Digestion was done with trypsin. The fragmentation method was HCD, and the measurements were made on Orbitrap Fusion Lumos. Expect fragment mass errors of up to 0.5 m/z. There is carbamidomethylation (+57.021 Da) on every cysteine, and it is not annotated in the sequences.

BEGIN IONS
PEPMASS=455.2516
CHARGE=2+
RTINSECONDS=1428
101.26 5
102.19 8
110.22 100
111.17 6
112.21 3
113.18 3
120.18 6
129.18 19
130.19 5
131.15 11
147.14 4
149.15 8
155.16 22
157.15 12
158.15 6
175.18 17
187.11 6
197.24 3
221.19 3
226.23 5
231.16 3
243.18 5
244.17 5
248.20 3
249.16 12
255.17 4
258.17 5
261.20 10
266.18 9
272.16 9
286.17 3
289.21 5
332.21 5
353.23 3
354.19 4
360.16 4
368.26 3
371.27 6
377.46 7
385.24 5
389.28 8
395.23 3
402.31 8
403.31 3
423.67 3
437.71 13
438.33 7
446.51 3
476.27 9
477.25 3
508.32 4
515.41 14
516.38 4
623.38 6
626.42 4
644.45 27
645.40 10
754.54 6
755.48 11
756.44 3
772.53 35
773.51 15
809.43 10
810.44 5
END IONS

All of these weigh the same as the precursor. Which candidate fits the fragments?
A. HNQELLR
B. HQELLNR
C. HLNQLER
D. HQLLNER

It is B, HQELLNR. b and y ions that find a matching peak: 4 for A, 11 for B, 3 for C and 5 for D.

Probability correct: 99%
Fragment ions:
mz,ion
772.53,y6
644.45,y5
175.18,y1
773.51,y6 isotope
515.41,y4
157.15,y1-H2O
249.16,b2-NH3
755.48,y6-NH3
645.40,y5 isotope
266.18,b2
272.16,y2-NH3
402.31,y3
754.54,y6-H2O
289.21,y2
385.24,y3-NH3
516.38,y4 isotope
626.42,y5-H2O
508.32,b4
756.44,y6-NH3 isotope
395.23,b3
248.20,b2-H2O